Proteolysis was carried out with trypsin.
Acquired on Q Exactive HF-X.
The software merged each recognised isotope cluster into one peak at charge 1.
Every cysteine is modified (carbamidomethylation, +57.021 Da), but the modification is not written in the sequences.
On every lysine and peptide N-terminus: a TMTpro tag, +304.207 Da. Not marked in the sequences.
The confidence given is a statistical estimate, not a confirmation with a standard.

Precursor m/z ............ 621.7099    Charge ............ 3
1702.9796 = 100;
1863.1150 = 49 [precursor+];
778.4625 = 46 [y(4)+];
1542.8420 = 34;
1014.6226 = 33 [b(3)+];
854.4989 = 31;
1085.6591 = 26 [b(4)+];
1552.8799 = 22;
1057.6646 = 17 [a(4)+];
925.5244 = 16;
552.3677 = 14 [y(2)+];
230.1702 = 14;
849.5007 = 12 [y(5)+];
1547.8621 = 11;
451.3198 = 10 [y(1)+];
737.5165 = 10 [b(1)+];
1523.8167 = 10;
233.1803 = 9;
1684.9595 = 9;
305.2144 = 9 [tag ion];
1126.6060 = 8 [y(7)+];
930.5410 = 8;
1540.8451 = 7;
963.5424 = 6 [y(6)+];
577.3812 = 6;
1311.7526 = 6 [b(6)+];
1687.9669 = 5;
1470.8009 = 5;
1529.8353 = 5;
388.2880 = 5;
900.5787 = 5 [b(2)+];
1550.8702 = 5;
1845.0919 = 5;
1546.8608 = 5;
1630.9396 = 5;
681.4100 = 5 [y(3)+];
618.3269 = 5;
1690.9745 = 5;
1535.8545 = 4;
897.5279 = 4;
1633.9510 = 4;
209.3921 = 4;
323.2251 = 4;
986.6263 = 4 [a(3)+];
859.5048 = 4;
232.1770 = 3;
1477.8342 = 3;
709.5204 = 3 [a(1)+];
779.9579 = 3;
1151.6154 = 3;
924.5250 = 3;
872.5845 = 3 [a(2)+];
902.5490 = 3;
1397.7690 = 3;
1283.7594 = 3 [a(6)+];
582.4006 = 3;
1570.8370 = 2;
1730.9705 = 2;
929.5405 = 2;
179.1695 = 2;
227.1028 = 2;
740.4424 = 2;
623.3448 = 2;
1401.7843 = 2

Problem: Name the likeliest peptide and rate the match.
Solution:
1. KYNAPETK	0.99